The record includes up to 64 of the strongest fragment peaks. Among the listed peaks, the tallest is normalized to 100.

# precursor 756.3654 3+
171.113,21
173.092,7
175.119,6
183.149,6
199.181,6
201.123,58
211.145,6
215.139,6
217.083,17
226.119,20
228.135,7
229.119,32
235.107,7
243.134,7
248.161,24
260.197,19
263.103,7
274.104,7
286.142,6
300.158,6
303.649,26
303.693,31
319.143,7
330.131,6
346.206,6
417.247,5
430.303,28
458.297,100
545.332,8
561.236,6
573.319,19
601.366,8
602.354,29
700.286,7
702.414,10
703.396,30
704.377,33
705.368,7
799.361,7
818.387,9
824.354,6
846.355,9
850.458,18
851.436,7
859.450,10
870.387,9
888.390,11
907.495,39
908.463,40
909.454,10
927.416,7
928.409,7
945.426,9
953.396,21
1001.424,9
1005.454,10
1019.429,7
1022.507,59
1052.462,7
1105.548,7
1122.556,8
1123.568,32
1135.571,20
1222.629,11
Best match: GISEEEATAMIINGFMDPITK
Confidence in the match: strong, 90%
Mods: none | Elemental formula: C98H159N23O34S2 | Calculated monoisotopic mass: 2266.0861 Da | Precursor error: -5.2 ppm | Explained intensity: 38% | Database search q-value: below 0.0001 | From protein: FeS assembly protein SufB (SMU_1293c, Q8DTP0) | Species: Streptococcus mutans | Order not fixed by the main ion series: S3-A9, P18-I19, T20-K21
Fragment matches: b2 171.113, y2 248.161, internal-NGF 319.143, internal-EEA 330.131, y4 458.297, y5 573.319, y6 704.377, b8-H2O 799.361, y7 851.436, b9-H2O 870.387, b9 888.390, y8 908.463, b10-H2O 1001.424, y9-NH3 1005.454, b10 1019.429, y9 1022.507, y20++ 1105.548, y10 1135.571

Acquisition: Sample source (organism): Streptococcus mutans serotype C. Proteins were cut into peptides with trypsin. For these measurements the instrument was Q Exactive HF.